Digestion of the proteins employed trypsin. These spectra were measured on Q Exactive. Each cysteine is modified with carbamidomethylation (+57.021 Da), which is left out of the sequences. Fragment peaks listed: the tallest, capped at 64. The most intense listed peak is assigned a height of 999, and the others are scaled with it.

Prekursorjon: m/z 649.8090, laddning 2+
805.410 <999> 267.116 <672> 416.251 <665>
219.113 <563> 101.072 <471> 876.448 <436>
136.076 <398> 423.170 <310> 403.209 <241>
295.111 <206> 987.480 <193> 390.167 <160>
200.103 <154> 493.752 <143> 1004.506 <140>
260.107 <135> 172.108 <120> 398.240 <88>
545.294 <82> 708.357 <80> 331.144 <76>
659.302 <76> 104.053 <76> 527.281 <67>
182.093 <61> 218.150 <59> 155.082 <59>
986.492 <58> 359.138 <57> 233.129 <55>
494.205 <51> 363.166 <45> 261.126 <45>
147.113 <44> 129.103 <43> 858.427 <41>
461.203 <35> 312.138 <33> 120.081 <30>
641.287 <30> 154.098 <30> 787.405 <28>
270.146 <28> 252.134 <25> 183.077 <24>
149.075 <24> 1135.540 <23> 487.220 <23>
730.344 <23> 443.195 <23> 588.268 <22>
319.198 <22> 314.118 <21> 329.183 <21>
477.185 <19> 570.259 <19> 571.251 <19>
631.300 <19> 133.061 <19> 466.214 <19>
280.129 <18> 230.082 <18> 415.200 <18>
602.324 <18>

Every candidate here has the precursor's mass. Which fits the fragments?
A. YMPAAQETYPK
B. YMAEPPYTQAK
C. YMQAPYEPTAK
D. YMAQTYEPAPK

Result: C, YMQAPYEPTAK.

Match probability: 99%
Fragment matches: y1 (147.113), y2 (218.150), y3 (319.198), y4 (416.251), y5 (545.294), y6 (708.357), y7 (805.410), y7^2+ (403.209), y8 (876.448), y9 (1004.506), y10 (1135.540), b2 (295.111), b3 (423.170), b4 (494.205), y1-H2O (129.103), y4-H2O (398.240), y5-H2O (527.281), y7-H2O (787.405), y9-H2O (986.492), y9-NH3 (987.480), y9-H2O^2+ (493.752), b4-NH3 (477.185), a2 (267.116), a4 (466.214), internal-QA-CO (172.108), internal-QA (200.103), internal-PY-CO (233.129), internal-PTA-H2O (252.134), internal-MQ (260.107), internal-PY (261.126), internal-PTA (270.146), internal-MQA (331.144), internal-PYE (390.167), internal-APYE (461.203), internal-PYEP (487.220), internal-PYEPT (588.268), internal-PYEPTA (659.302), Imm-Q (101.072), Imm-M (104.053), Imm-Y (136.076)